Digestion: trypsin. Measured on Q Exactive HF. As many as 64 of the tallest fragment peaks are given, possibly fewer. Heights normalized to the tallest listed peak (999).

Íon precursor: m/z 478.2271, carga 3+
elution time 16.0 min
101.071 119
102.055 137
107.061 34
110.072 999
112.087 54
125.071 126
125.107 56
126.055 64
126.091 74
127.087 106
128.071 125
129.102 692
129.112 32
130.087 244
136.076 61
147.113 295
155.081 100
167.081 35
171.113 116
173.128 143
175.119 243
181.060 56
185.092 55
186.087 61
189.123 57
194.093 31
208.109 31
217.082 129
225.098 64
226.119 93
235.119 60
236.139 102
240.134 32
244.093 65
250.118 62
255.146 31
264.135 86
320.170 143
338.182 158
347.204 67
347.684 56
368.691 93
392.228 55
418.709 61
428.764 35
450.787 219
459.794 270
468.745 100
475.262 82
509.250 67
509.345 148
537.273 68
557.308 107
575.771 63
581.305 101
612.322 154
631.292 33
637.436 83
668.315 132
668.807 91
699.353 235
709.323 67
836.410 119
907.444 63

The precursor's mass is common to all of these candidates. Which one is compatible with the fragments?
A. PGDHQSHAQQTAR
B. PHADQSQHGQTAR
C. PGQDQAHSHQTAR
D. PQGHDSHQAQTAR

PGQDQAHSHQTAR, listed as C. Tally of matched b and y ions: 5 for A, 5 for B, 11 for C and 6 for D.

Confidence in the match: 0.99
Ion assignments:
imm(Q)	101.071
imm(H)	110.072
imm(R-NH3)	112.087
a2	127.087
imm(R)	129.112
b2	155.081
y1	175.119
a3	255.146
y3	347.204
y7^2	418.709
y4	475.262
y9-H2O^2	509.250
y10^2	575.771
y5	612.322
y11-NH3^2	631.292
y12^2	668.315
y6	699.353
y7	836.410
y8	907.444